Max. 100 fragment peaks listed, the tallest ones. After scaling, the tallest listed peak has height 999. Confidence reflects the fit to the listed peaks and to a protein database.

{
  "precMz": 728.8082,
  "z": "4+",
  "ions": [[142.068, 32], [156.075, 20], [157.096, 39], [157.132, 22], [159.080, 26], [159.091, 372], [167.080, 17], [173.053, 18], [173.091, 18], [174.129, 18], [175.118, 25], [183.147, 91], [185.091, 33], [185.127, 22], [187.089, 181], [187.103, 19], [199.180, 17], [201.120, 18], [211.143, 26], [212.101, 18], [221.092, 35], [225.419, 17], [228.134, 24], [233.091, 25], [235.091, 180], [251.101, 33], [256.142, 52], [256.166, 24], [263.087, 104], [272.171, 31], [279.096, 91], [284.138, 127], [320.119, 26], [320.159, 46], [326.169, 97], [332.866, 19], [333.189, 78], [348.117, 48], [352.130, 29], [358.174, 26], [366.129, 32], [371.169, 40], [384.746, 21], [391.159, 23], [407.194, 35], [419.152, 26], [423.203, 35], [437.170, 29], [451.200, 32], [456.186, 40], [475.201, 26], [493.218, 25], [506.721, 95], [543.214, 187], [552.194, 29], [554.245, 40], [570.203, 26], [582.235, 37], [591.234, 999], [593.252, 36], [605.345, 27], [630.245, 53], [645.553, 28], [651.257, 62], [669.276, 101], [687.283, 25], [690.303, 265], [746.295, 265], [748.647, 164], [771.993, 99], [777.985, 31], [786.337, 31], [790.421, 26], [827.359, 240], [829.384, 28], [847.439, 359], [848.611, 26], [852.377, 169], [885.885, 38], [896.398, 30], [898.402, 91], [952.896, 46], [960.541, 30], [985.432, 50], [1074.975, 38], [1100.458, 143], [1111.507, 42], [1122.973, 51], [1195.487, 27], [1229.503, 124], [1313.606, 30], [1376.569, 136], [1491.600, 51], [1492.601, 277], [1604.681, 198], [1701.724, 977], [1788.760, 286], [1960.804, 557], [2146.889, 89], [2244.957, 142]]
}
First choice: MMYGVSPWGDSPIDFEDSAHVPC[Cysteinyl]PR
Assignment confidence: probable
Formula: C126H182N32O40S4
Calculated monoisotopic mass: 2911.2074 Da
Error: -1.3 ppm
Intensity explained: 70%
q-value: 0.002
Protein match: Acetyl-CoA carboxylase 1 (ACACA, Q13085)
Taxon: Homo sapiens
Stretches of unproven order: Y3-V5, G9-D10, P22-C23
Marked peaks: 157.096 GV internal | 159.091 Imm-W | 167.080 SP-H2O internal | 173.053 GD internal | 175.118 y1 | 183.147 PI-CO internal | 185.091 SP internal | 211.143 PI internal | 221.092 YG internal | 235.091 a2 | 256.142 PW-CO internal | 263.087 b2 | 272.171 y2 | 284.138 PW internal | 320.159 YGV internal | 326.169 PID internal | 352.130 MYG internal | 371.169 SPW internal | 407.194 YGVS internal | 451.200 MYGV internal | 456.186 PWGD internal | 493.218 y8++ | 543.214 PWGDS internal | 554.245 a5 | 582.235 b5 | 591.234 y4 | 651.257 b6-H2O | 669.276 b6 | 690.303 y5 | 746.295 y12++ | 748.647 y19+++ | 827.359 y6 | 885.885 y15-H2O++ | 898.402 y7 | 985.432 y8 | 1100.458 y9 | 1229.503 y10 | 1376.569 y11 | 1491.600 y12 | 1604.681 y13 | 1701.724 y14 | 1788.760 y15 | 1960.804 y17 | 2146.889 y18

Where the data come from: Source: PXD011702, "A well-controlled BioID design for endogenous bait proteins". This one is from Homo sapiens. Recorded for this sample: strain: HCT116; material: cells; treatment: doxorubicin and biotin; dose: doxorubicin 1 µM; biotin 50 µM; time: 24 h; medium: McCoy's 5A with dialyzed FBS; extract: streptavidin enrichment of biotinylated proteins. The peptides come from proteins digested with trypsin. The data come from Q Exactive. Note that fragments of known charge are reported as if singly charged.